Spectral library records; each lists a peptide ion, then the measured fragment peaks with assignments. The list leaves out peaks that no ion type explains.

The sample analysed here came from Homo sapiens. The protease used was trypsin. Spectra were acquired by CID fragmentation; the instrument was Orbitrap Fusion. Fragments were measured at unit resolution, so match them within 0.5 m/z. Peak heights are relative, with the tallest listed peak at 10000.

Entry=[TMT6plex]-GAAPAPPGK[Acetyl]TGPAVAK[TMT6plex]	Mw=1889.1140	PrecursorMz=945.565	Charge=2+
mz RelativeIntensity assignment
330.38 1545 a2
358.26 2998 b2
376.23 1144 y1
401.30 1188 a3
429.28 4839 b3
447.31 1925 y2
526.43 1921 b4
569.24 3000 a5
597.31 7046 b5
647.44 10000 y11 2+
714.40 1249 y5
731.49 998 y13 2+
767.01 1028 y14 2+
771.40 3213 y6
830.63 966 b8-H2O
872.44 2615 y7
1018.38 1439 b9
1099.70 1471 y9
1119.55 1512 b10
1196.73 1515 y10
1293.70 9355 y11
1444.05 1726 b14 or y13-H2O
1461.96 5322 y13
1462.87 955 y13 iso1
1514.90 1608 b15
Confidence in the match: 0.99